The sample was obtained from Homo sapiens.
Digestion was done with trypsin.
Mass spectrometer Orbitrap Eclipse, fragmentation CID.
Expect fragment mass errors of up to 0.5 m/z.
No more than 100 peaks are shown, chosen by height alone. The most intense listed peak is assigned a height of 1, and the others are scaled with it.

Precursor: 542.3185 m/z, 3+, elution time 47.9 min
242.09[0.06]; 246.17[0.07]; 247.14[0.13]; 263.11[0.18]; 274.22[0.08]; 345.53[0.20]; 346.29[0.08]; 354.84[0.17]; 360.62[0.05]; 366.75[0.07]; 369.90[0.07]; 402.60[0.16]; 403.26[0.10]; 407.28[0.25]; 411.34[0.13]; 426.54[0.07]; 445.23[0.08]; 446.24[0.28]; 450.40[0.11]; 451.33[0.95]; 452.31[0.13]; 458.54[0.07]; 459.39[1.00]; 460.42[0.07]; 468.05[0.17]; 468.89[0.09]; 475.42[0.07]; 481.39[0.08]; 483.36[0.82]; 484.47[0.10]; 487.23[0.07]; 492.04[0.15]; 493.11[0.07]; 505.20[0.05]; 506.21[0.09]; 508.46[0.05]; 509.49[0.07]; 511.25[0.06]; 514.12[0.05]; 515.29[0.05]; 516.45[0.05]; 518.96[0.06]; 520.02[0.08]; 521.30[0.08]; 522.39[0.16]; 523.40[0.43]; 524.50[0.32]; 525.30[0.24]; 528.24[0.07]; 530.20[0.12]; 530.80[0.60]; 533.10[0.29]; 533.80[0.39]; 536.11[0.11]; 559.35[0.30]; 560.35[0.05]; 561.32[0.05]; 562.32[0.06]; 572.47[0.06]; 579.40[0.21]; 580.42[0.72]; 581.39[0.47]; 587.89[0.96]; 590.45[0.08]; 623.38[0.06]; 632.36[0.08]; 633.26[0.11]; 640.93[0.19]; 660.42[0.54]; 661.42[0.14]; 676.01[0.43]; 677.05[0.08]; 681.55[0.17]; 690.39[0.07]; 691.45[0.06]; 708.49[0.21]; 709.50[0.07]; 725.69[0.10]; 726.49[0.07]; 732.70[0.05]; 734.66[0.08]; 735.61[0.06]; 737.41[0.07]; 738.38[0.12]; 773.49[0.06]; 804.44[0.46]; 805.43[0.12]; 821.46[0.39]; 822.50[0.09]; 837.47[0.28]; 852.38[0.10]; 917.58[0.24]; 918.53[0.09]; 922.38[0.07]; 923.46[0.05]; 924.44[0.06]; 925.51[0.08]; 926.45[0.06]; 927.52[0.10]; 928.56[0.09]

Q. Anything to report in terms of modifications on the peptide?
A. Yes. What should be reported: a TMTpro tag on the N-terminus and a TMTpro tag on K8.

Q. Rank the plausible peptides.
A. (tmtpro)-EIEQLQEK(tmtpro)
Confidence in the match: very high
Close rivals: none close

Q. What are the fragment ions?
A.
- 354.84: y3^2
- 411.34: y4^2
- 450.40: b5-H2O^2
- 451.33: y1
- 452.31: y1 13C
- 459.39: b5^2
- 475.42: y5^2
- 523.40: b6^2
- 562.32: y2-H2O
- 580.42: y2
- 587.89: b7^2
- 690.39: y3-H2O
- 708.49: y3
- 709.50: y3 13C
- 804.44: b4
- 805.43: b4 13C
- 821.46: y4
- 822.50: y4 13C
- 917.58: b5
- 918.53: b5 13C

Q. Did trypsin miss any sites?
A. No missed sites.

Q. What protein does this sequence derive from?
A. Protein MIS12 homolog (MIS12, Q9H081), residues 120 to 127.